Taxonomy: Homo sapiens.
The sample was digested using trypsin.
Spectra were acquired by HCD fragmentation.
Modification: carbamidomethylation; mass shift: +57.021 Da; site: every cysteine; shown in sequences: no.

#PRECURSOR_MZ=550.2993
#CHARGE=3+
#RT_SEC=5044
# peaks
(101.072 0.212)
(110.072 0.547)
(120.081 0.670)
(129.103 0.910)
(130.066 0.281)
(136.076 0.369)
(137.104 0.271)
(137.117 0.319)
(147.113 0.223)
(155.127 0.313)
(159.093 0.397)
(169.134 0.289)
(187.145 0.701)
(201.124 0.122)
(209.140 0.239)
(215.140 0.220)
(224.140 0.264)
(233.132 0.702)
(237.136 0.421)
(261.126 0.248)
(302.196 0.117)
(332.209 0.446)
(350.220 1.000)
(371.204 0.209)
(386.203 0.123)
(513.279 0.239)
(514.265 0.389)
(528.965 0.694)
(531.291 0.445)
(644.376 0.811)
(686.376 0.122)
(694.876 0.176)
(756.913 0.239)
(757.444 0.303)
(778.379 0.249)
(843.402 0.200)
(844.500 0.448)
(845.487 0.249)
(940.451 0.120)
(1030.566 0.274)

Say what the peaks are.
m/z 147.113: y(1)
m/z 531.291: y(4)
m/z 644.376: y(5)
m/z 757.444: y(6)
m/z 844.500: y(7)
m/z 1030.566: y(8)
m/z 694.876: y(11) 2+
m/z 261.126: b(2)
m/z 129.103: y(1)-H2O
m/z 386.203: y(3)-NH3
m/z 513.279: y(4)-H2O
m/z 514.265: y(4)-NH3
m/z 686.376: y(11)-NH3 2+
m/z 233.132: a(2)
m/z 528.965: precursor-CH4SO 3+
m/z 101.072: Imm-Q
m/z 159.093: Imm-W

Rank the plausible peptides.
M(ox)LETKWSLLQQQK - 0.99

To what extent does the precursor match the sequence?
Error +6.4 ppm vs. calculated m/z 550.2958.

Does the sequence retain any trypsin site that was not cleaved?
Total missed: 1 (after K5).